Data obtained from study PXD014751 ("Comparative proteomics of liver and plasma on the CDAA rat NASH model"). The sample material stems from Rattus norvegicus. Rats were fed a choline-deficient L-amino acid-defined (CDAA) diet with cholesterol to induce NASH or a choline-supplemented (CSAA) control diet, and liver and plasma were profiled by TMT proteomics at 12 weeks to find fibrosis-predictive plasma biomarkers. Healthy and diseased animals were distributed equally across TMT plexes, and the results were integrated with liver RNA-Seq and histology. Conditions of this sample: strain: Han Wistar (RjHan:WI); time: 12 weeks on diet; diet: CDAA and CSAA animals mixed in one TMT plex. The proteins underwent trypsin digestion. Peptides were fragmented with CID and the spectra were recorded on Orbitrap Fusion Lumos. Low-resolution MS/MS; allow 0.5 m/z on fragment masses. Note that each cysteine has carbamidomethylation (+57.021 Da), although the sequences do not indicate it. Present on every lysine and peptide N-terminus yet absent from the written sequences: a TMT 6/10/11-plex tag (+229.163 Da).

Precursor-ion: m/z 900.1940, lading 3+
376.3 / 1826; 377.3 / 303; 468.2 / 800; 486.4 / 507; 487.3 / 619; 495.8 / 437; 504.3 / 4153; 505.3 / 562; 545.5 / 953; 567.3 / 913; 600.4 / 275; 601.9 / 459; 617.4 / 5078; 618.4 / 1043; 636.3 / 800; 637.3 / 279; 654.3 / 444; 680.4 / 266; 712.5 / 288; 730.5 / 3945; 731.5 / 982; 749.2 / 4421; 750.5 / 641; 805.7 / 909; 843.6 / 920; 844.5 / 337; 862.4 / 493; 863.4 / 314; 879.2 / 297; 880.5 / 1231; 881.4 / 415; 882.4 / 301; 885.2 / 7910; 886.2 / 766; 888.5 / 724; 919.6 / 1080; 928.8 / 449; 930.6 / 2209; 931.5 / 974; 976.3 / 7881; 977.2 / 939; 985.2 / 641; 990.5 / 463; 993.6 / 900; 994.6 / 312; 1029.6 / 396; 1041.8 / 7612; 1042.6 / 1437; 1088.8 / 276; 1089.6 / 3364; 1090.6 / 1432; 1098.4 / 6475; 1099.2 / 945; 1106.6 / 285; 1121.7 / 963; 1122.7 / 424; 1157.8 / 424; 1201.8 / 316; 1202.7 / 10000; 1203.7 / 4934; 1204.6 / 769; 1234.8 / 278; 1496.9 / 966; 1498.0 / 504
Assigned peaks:
m/z 376.3: y1 +K
m/z 504.3: y2 +Q
m/z 617.4: y3 +I
m/z 730.5: y4 +L
m/z 843.6: y5 +I
m/z 930.6: y6 +S
m/z 1029.6: y7 +V
m/z 1157.8: y8 +Q
m/z 1496.9: y11 +PLE
m/z 749.2: y11^2+
m/z 805.7: y12^2+ +I
m/z 990.5: b7
m/z 1089.6: b8 +V
m/z 545.5: b8^2+
m/z 1202.7: b9 +I
m/z 885.2: b14^2+
m/z 928.8: b15^2+ +S
m/z 985.2: b16^2+ +I
m/z 1041.8: b17^2+ +L
m/z 1098.4: b18^2+ +I
m/z 486.4: y2-H2O
m/z 487.3: y2-NH3
m/z 600.4: y3-NH3
m/z 712.5: y4-H2O
m/z 976.3: b16-H2O^2+
m/z 919.6: b15-H2O^2+ or b6
m/z 377.3: y1 isotope
m/z 505.3: y2 isotope
m/z 618.4: y3 isotope
m/z 731.5: y4 isotope
m/z 844.5: y5 isotope
m/z 931.5: y6 isotope
m/z 1090.6: b8 isotope
m/z 1203.7: b9 isotope
m/z 1498.0: y11 isotope
Plausible peptides:
* IFAENDAVIPLEQVSILIQK (0.99)
Mods: only the fixed ones | Monoisotopic mass: 2697.5722 Da | Error: -4.5 ppm | Backbone bonds with an ion: 11 of 19 | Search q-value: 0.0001 | Species: Rattus norvegicus | Termini: one end was not made by the enzyme